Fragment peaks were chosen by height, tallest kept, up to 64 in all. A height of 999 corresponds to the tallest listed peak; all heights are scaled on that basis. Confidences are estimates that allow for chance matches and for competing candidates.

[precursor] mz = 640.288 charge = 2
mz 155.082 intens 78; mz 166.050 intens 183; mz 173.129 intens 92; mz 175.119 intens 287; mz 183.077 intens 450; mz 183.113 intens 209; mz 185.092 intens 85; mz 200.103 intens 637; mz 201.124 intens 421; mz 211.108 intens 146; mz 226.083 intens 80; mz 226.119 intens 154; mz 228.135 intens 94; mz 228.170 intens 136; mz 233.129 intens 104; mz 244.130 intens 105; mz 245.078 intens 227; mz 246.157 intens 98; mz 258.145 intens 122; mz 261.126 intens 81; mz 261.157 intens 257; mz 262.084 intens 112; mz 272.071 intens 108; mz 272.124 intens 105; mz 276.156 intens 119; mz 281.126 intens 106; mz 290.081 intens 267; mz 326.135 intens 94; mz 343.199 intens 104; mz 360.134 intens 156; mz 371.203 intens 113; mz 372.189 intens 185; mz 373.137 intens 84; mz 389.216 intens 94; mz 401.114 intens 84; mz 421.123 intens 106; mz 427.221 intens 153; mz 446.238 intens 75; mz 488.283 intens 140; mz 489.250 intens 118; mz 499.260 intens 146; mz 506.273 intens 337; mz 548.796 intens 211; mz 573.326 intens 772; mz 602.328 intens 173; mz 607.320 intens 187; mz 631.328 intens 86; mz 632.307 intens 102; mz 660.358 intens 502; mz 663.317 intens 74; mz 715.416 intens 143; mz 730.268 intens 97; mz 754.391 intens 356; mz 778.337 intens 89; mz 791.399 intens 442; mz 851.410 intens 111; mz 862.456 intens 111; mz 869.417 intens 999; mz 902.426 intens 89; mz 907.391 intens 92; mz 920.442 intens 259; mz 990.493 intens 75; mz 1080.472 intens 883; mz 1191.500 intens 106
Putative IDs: {"AQC[+57.0215]EMSP[+15.9949]ALEK": "moderate"}
Neutral mass: 1278.561 Da
Peak assignments:
| m/z | ion |
|---|---|
| 183.077 | b2-NH3 |
| 200.103 | b2 |
| 258.145 | y2-H2O |
| 272.124 | int. SP[+15.9949]A |
| 276.156 | y2 |
| 360.134 | b3 |
| 421.123 | int. C[+57.0215]EM |
| 427.221 | int. P[+15.9949]ALE |
| 573.326 | y5 |
| 660.358 | y6 |
| 791.399 | y7 |
| 902.426 | y8-H2O |
| 920.442 | y8 |
| 1080.472 | y9 |
| 1191.500 | y10-NH3 |

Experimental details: Protease for the digest: trypsin. Acquisition was done on Q Exactive.